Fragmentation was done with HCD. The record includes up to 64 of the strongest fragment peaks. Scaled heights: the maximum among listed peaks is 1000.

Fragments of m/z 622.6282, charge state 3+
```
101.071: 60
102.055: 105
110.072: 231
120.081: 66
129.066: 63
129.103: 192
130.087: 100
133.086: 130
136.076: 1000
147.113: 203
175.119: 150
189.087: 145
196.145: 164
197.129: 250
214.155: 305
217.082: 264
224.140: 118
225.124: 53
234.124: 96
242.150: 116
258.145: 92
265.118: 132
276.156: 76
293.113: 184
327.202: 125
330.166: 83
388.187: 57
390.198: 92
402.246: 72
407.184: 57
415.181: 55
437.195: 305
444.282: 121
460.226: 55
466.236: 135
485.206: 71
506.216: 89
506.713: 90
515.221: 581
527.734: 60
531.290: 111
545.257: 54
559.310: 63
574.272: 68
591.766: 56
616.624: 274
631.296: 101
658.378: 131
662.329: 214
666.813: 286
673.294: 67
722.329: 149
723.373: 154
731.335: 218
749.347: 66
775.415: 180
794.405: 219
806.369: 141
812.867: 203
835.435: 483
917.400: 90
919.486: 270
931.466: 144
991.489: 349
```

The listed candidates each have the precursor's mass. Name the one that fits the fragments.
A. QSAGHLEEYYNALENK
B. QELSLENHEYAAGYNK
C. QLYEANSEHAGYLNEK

The answer is C, QLYEANSEHAGYLNEK.

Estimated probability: 99%
Fragment annotation: 147.113 -> y1, 276.156 -> y2, 390.198 -> y3, 723.373 -> y6, 794.405 -> y7, 931.466 -> y8, 466.236 -> y8^2+, 574.272 -> y10^2+, 631.296 -> y11^2+, 666.813 -> y12^2+, 731.335 -> y13^2+, 812.867 -> y14^2+, 242.150 -> b2, 806.369 -> b7, 129.103 -> y1-H2O, 130.087 -> y1-NH3, 258.145 -> y2-H2O, 722.329 -> y13-H2O^2+, 224.140 -> b2-H2O, 225.124 -> b2-NH3, 388.187 -> b3-NH3, 917.400 -> b8-H2O, 527.734 -> b9-H2O^2+, 591.766 -> b11-H2O^2+, 673.294 -> b12-H2O^2+, 101.071 -> a1, 214.155 -> a2, 616.624 -> prec-H2O^3+, 129.066 -> internal AG, 189.087 -> internal SE-CO, 217.082 -> internal SE, 265.118 -> internal YE-CO, 293.113 -> internal YE, 102.055 -> imm(E), 110.072 -> imm(H), 136.076 -> imm(Y)